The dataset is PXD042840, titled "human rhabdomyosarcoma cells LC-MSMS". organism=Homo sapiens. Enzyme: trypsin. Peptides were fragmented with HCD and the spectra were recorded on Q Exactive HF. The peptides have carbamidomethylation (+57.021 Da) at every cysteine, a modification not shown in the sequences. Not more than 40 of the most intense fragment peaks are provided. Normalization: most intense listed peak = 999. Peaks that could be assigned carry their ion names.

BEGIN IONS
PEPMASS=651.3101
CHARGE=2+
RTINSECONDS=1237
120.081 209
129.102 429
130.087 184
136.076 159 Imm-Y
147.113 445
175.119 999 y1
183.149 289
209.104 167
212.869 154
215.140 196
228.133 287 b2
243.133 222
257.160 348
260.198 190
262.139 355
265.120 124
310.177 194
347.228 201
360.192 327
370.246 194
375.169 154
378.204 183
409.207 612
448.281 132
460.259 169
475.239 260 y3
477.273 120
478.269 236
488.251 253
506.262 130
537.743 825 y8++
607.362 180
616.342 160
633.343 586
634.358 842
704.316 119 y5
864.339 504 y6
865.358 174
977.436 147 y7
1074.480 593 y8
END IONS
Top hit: INPICNDHYR, probability 99%
PTMs: only the fixed ones
Chemical formula: C55H84N18O17S
Error: +5.7 ppm
Share of listed intensity explained: 32%
Bonds covered: 6 of 9
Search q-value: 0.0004
Measured neutral mass: 1300.606 Da
Residues whose order the peaks leave open: I1-N2, N6-D7, H8-Y9